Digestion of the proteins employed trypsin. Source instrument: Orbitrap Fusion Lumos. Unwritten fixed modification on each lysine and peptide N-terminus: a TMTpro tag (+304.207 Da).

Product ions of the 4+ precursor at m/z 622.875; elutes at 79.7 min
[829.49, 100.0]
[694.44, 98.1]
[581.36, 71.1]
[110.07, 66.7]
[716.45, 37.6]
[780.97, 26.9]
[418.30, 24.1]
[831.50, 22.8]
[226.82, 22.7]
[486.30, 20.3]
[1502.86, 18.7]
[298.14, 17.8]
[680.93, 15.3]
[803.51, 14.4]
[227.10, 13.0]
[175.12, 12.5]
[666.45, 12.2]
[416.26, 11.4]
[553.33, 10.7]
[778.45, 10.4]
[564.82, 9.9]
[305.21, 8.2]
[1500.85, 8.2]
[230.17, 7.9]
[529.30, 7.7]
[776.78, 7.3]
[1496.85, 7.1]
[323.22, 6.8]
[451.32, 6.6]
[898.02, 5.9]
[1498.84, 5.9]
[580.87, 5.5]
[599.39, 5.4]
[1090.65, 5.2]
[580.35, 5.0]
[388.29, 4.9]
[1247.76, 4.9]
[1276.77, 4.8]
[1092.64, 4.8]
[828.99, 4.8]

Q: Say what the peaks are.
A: y1 (175.12) | y4 (486.30) | y5 (599.39) | y7(2+) (580.87) | y8 (1247.76) | y9(2+) (680.93) | y10(2+) (716.45) | y11(2+) (780.97) | y12(2+) (829.49) | y12(3+) (553.33) | y13(2+) (898.02) | b1 (418.30) | b2 (581.36) | b3 (694.44) | b4 (831.50) | b4(2+) (416.26) | b6(2+) (529.30) | b7(2+) (564.82) | a3 (666.45) | a4 (803.51) | PE internal (227.10) | PEA internal (298.14) | Imm-H (110.07) | tag ion (305.21)

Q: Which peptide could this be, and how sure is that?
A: LYLHPEALSEKLPTLR
Reliability: 99%

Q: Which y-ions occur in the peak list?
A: y1, y4, y5, y7, y8, y9, y10, y11, y12 and y13.

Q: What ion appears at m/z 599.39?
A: Ion: y5. m/z: 599.39. Corresponds to the last 5 residues (LPTLR), charge 1+.

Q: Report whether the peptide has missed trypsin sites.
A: n = 1; after K11.

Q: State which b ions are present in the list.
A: b1, b2, b3, b4, b6 and b7.